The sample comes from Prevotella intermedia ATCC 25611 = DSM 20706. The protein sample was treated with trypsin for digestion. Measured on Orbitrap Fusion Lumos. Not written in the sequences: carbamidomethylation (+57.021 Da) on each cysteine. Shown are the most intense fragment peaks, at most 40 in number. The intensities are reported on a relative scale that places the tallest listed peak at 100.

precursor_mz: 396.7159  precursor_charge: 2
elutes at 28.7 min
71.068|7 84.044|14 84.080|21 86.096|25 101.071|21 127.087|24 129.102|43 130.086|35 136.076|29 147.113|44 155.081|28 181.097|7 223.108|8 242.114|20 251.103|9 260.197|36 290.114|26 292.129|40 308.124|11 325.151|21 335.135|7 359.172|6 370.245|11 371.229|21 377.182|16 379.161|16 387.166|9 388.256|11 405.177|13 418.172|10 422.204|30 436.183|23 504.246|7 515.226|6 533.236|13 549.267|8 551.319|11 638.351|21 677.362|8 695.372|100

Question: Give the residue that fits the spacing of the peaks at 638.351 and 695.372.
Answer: Between the peaks lies a gap of 57.021, matching glycine (G), for which the residue mass is 57.021.

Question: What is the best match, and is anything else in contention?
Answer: PGSYQLK [99%]

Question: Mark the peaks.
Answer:
y1: 147.11
y2: 260.20
y3: 388.26
y4: 551.32
y5: 638.35
y6: 695.37
b2: 155.08
b3: 242.11
b4: 405.18
b5: 533.24
y1-H2O: 129.10
y1-NH3: 130.09
y3-H2O: 370.25
y3-NH3: 371.23
y6-H2O: 677.36
b4-H2O: 387.17
b5-H2O: 515.23
a2: 127.09
a4: 377.18
internal SY-CO: 223.11
internal SY: 251.10
internal GSY-H2O: 290.11
internal YQ: 292.13
internal GSY: 308.12
internal SYQ: 379.16
internal GSYQ: 436.18
immonium Q-NH3: 84.04
immonium K-NH3: 84.08
immonium L/I: 86.10
immonium Q: 101.07
immonium Y: 136.08